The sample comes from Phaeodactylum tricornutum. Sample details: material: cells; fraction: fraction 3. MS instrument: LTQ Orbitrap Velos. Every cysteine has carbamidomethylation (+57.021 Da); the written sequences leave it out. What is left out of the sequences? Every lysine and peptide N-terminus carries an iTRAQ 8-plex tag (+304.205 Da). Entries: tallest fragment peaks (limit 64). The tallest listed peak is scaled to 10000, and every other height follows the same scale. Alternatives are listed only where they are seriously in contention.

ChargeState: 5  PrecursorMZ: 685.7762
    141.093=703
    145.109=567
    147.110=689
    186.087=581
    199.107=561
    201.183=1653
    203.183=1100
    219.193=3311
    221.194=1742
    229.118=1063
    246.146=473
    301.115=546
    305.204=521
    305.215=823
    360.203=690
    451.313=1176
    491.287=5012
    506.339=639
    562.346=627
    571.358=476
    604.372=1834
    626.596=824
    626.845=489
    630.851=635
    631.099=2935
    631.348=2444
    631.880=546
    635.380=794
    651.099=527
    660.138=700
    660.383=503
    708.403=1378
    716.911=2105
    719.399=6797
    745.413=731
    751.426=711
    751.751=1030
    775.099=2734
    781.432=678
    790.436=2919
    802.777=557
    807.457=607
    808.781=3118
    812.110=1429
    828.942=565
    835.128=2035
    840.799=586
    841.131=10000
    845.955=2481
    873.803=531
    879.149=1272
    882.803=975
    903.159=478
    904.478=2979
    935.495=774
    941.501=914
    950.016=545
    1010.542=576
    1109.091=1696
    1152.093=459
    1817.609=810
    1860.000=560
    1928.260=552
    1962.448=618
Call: WLDANPTAEKEEYEEKQK
Confidence: 99%
Mods: only the fixed ones; Chemical formula: C125[13C]28H242N36[15N]4O47; Calculated mass: 3423.8597 Da; Precursor error: -4.4 ppm; Share of listed intensity explained: 58%; Bond coverage: 15 of 17; Neutral mass: 3423.845 Da; Residues the ladder does not order: K16-Q17
Peaks accounted for: 451.31: y1 +K; 506.34: y3++ +KQ; 635.38: y5++ +EE; 716.91: y6++ +Y; 781.43: y7++ +E; 845.96: y8++ +E; 708.40: y9+++ +K; 751.43: y10+++ +E; 775.10: y11+++ +A; 808.78: y12+++ +T; 841.13: y13+++ +P; 879.15: y14+++ +N; 491.29: b1 +W; 604.37: b2 +L; 719.40: b3 +D; 790.44: b4 +A; 904.48: b5 +N; 562.35: y2-NH3; 186.09: internal-AN; 199.11: internal-PT; 229.12: internal-LD; 301.12: internal-DAN; 305.22: cleaved tag; 751.75: y10+++ isotope